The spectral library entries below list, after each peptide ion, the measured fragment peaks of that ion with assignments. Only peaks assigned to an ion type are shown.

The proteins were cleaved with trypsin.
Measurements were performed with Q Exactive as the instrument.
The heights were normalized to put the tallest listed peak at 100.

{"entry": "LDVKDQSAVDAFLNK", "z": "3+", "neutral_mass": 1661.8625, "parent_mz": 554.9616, "peaks": {"806.439": [15.0, "y7"],"786.395": [9.0, "b7"],"707.372": [41.0, "y6"],"681.360": [8.4, "b6-18"],"592.347": [23.0, "y5"],"521.309": [21.1, "y4"],"447.224": [15.3, "int DAFL"],"374.240": [30.8, "y3"],"334.140": [40.1, "int DAF"],"286.139": [20.4, "int AVD"],"261.156": [67.1, "y2"],"244.130": [24.1, "y2-17"],"244.093": [8.0, "int DQ"],"229.118": [34.0, "b2"],"219.113": [9.1, "int AF"],"215.103": [13.0, "int DV"],"201.123": [27.5, "a2"],"187.108": [12.7, "int DV-28"],"187.071": [10.6, "int DA"],"171.113": [7.8, "int AV"],"159.077": [11.5, "int SA"],"147.113": [19.2, "y1"],"143.118": [12.7, "int AV-28"],"130.086": [10.5, "y1-17"],"129.102": [100.0, "y1-18"],"120.081": [61.2, "F immonium"]}}
Estimated probability: 99%

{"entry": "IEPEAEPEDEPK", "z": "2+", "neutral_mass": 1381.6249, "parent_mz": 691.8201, "peaks": {"1043.454": [19.0, "y9"],"914.411": [44.5, "y8"],"843.366": [15.1, "y7"],"714.328": [100.0, "y6"],"570.751": [13.3, "y10(2+)"],"471.172": [20.1, "int EPED"],"427.180": [32.3, "int EPEA"],"355.196": [12.7, "y3-18"],"298.139": [30.1, "int PEA"],"244.165": [49.5, "y2"],"243.133": [20.1, "b2"],"227.102": [40.7, "int EP"],"226.154": [14.0, "y2-18"],"215.139": [40.5, "a2"],"199.107": [55.6, "int EP-28"],"129.102": [16.6, "y1-18"]}}
Estimated probability: 99%